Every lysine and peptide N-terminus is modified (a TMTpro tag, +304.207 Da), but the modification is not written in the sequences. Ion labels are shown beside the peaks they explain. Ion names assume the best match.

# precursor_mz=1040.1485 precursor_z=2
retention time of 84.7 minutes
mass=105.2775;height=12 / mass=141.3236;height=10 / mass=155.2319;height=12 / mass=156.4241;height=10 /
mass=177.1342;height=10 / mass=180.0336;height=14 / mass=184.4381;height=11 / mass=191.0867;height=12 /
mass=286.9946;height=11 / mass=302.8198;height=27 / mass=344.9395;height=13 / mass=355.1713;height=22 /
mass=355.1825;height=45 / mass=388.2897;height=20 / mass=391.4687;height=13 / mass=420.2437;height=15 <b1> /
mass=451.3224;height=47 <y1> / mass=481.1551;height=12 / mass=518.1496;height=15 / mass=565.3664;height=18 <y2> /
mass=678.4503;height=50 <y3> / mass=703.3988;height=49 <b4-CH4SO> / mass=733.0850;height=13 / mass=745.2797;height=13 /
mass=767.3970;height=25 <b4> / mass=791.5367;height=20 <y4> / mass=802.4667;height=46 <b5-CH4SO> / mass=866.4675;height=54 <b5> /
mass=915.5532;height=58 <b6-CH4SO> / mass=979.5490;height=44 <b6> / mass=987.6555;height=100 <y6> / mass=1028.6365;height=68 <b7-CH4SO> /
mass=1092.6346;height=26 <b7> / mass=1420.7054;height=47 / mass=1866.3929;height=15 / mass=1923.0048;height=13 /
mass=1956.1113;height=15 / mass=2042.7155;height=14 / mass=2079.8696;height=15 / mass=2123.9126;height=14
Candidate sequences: {"DSM(ox)LVLLPVLLNK": "very high, 99%"}
Modifications: oxidation on M3 | Molecular formula: C83[13C]14H169N17[15N]4O25S | Monoisotopic mass: 2078.2670 Da | Precursor error: +7.4 ppm | Explained intensity: 59% | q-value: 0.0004 | Protein match: Syntaxin-binding protein 3 (Stxbp3, Q60770) | Residues: 385-397 | Protein's organism: Mus musculus | Measured neutral mass: 2078.282 Da | Residues whose order the peaks leave open: S2-L4, P8-V9

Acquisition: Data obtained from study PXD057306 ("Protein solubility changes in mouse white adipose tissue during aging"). The sample was prepared from Mus musculus. The study examines how protein solubility (the insoluble proteome) changes in mouse white adipose tissue with aging. Soluble and insoluble tissue fractions were labeled with 18-plex TMT, pooled into one mix, and analyzed as a series of basic pH reverse phase fractions. Conditions of this sample: run type: fraction series; material: white adipose tissue; fraction: basic pH reverse phase fraction 12. The digest was prepared with trypsin. Acquisition details: instrument Q Exactive HF, fragmentation HCD.